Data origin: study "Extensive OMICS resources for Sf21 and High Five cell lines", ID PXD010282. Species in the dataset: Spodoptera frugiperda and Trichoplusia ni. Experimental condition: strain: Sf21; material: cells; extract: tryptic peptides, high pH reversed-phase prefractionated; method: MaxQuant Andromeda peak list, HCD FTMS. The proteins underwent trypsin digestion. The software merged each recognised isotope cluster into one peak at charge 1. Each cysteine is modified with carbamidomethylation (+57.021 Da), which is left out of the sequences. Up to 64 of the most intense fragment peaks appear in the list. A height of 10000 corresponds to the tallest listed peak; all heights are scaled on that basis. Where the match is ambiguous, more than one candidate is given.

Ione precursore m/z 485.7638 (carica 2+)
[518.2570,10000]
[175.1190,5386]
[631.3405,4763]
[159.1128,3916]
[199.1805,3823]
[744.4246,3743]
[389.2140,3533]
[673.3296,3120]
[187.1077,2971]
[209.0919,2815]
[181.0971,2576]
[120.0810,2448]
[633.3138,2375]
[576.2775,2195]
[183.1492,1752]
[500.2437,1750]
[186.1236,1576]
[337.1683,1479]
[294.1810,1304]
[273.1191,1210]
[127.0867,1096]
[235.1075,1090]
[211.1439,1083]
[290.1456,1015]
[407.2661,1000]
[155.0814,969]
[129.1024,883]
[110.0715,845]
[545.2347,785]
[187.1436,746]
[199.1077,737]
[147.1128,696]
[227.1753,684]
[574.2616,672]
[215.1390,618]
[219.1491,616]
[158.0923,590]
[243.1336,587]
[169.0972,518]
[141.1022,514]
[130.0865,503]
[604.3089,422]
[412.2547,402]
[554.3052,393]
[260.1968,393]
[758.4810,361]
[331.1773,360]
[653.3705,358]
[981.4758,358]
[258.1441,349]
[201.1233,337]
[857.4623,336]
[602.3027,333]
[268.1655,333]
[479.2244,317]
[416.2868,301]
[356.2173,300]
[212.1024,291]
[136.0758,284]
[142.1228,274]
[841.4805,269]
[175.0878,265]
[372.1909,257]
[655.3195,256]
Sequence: EPLIEVDR (99%)
Modifications: none | Molecular formula: C42H71N11O15 | Cleavages seen: 7 of 7 | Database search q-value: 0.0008 | Measured neutral mass: 969.513 Da
Explained peaks:
158.0923,y1-NH3+
175.1190,y1+
183.1492,internal PL-CO
199.1077,a2+
199.1805,internal LI-CO
209.0919,b2-H2O+
211.1439,internal PL
215.1390,internal IE-CO
227.1753,internal LI
243.1336,internal IE
273.1191,y2-NH3+
290.1456,y2+
356.2173,internal LIE
372.1909,y3-NH3+
389.2140,y3+
500.2437,y4-H2O+
518.2570,y4+
631.3405,y5+
744.4246,y6+
841.4805,y7+